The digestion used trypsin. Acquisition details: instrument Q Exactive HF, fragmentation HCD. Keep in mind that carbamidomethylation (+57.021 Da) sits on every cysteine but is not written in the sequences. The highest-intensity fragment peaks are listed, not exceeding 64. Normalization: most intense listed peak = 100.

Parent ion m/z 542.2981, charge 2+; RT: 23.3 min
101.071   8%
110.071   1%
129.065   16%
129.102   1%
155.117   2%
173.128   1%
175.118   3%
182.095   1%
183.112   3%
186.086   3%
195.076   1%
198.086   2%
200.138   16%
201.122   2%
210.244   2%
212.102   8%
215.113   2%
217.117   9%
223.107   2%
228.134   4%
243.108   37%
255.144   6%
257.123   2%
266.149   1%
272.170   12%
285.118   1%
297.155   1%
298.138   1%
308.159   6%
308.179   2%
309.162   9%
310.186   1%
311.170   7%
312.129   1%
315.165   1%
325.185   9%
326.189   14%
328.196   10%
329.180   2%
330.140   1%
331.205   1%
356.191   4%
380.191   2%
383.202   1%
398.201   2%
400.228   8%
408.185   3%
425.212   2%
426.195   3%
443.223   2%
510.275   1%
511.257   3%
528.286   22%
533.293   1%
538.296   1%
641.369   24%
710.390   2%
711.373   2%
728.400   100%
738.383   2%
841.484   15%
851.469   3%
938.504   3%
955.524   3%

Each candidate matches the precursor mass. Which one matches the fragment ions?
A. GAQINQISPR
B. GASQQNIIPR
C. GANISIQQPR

C fits best. The number of matched b and y ions is 5 for A, 4 for B and 12 for C.

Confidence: 99%
Marked peaks:
ion	m/z
a2	101.07
b2	129.07
IS-CO internal	173.13
y1	175.12
IS-H2O internal	183.11
AN internal	186.09
NI-CO internal	200.14
IS internal	201.12
a3	215.11
NI internal	228.13
b3	243.11
y2-NH3	255.14
QQ internal	257.12
y2	272.17
NIS-H2O internal	297.16
SIQ-H2O internal	311.17
NIS internal	315.17
a4	328.20
SIQ internal	329.18
b4	356.19
y3-NH3	383.20
y3	400.23
b5-H2O	425.21
b5-NH3	426.20
b5	443.22
y4-H2O	510.28
y4-NH3	511.26
y4	528.29
prec-H2O++	533.29
b6-H2O	538.30
y5	641.37
y6-H2O	710.39
y6-NH3	711.37
y6	728.40
y7	841.48
y8-NH3	938.50
y8	955.52